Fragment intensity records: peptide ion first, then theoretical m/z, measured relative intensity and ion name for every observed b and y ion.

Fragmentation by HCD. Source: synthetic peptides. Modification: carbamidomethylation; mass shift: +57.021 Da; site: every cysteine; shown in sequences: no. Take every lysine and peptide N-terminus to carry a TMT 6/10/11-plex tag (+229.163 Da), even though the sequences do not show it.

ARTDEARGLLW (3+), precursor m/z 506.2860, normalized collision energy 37
(205.097 44) (y1)
(229.158 14) (b2 2+)
(279.682 3) (b3 2+)
(301.207 23) (b1)
(318.181 12) (y2)
(337.195 100) (b4 2+)
(401.716 14) (b5 2+)
(437.235 5) (b6 2+)
(457.308 4) (b2)
(515.286 5) (b7 2+)
(543.796 6) (b8 2+)
(600.338 17) (b9 2+)
(656.880 9) (b10 2+)
(673.383 8) (b4)
(715.425 17) (y6)
(802.426 3) (b5)
(844.468 35) (y7)
(873.463 3) (b6)
(959.495 5) (y8)
(1060.542 5) (y9)

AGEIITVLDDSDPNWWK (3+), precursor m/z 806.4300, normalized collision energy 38
(301.207 6) (b1)
(358.229 4) (b2)
(376.276 100) (y1)
(480.269 11) (y5 2+)
(487.271 37) (b3)
(562.355 95) (y2)
(600.355 77) (b4)
(713.440 46) (b5)
(748.434 46) (y3)
(814.487 55) (b6)
(862.477 14) (y4)
(913.556 38) (b7)
(959.530 55) (y5)
(1026.640 12) (b8)
(1074.557 5) (y6)
(1141.667 10) (b9)
(1256.694 6) (b10)
(1391.643 6) (y9)
(1458.753 23) (b12)

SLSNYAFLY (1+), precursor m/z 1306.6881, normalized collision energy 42
(295.165 1) (y2)
(317.202 100) (b1)
(430.286 46) (b2)
(517.318 53) (b3)
(631.361 71) (b4)
(794.425 23) (b5)
(865.462 8) (b6)

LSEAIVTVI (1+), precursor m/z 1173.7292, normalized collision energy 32
(343.254 13) (b1)
(430.286 8) (b2)
(559.329 31) (b3)
(630.366 75) (b4)
(743.450 100) (b5)
(842.518 64) (b6)
(943.566 39) (b7)
(1042.635 11) (b8)

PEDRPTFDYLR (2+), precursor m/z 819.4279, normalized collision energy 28
(175.119 47) (y1)
(288.203 6) (y2)
(451.266 100) (y3)
(536.785 2) (b7 2+)
(566.293 7) (y4)
(594.298 6) (b8 2+)
(675.830 2) (b9 2+)
(732.372 2) (b10 2+)
(1072.562 11) (b7)
(1187.589 78) (b8)
(1350.653 18) (b9)
(1463.737 15) (b10)

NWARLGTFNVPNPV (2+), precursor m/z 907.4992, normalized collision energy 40
(215.139 100) (y2)
(329.182 4) (y3)
(344.213 13) (b1)
(426.235 3) (y4)
(514.796 2) (b7 2+)
(525.303 1) (y5)
(530.292 9) (b2)
(588.330 9) (b8 2+)
(601.330 9) (b3)
(645.351 68) (b9 2+)
(694.885 8) (b10 2+)
(743.412 5) (b11 2+)
(757.431 5) (b4)
(800.433 5) (b12 2+)
(1028.584 1) (b7)
(1175.652 3) (b8)
(1289.695 16) (b9)
(1388.764 2) (b10)
(1485.816 1) (b11)
(1599.859 3) (b12)